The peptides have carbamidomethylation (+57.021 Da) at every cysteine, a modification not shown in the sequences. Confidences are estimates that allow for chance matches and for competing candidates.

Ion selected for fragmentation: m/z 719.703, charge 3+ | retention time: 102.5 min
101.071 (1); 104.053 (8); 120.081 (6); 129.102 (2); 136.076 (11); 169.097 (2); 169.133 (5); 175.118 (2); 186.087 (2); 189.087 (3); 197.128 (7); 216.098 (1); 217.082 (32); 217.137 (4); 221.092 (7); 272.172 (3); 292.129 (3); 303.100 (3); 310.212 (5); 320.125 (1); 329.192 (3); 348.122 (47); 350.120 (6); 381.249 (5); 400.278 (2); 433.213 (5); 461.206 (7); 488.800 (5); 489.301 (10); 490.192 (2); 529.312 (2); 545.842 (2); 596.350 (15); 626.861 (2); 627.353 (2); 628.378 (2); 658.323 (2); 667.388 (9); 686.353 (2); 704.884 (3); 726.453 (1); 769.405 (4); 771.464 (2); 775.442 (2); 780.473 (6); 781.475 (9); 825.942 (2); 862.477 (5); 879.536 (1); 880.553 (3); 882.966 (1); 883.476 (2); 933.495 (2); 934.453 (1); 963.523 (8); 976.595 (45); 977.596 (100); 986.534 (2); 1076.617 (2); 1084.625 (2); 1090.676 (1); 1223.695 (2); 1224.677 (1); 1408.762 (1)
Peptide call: YGATNIEGQFITSFVEKPR (almost certain)
Molecular formula: C98H149N25O30; Theoretical neutral mass: 2156.0902 Da; Explained intensity: 17%; Bonds covered: 15 of 18; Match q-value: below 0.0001; Precursor neutral mass: 2156.087 Da; Order taken from the database: Y1-G2, G8-Q9, E16-K17
Assigned peaks: 175.118 -> y1 | 272.172 -> y2 | 529.312 -> y4 | 628.378 -> y5 | 775.442 -> y6 | 862.477 -> y7 | 963.523 -> y8 | 1076.617 -> y9 | 1223.695 -> y10 | 1408.762 -> y12 | 704.884 -> y12^2 | 769.405 -> y13^2 | 825.942 -> y14^2 | 882.966 -> y15^2 | 933.495 -> y16^2 | 221.092 -> b2 | 292.129 -> b3 | 490.192 -> b5-NH3 | 934.453 -> b17-H2O^2 | 101.071 -> immonium Q | 120.081 -> immonium F | 136.076 -> immonium Y | 883.476 -> y15^2 iso1
Probably mixed in: SEMIPVIAPVAPGR (2+, m/z 718.90): 217.082 -> b2 | 329.192 -> y3 | 348.122 -> b3 | 461.206 -> b4 | 596.350 -> y6 | 667.388 -> y7 | 780.473 -> y8 | 879.536 -> y9 | 976.595 -> y10

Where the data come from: Proteins were subjected to digestion with trypsin. Precursors were fragmented using HCD; instrument: Orbitrap Exploris 480.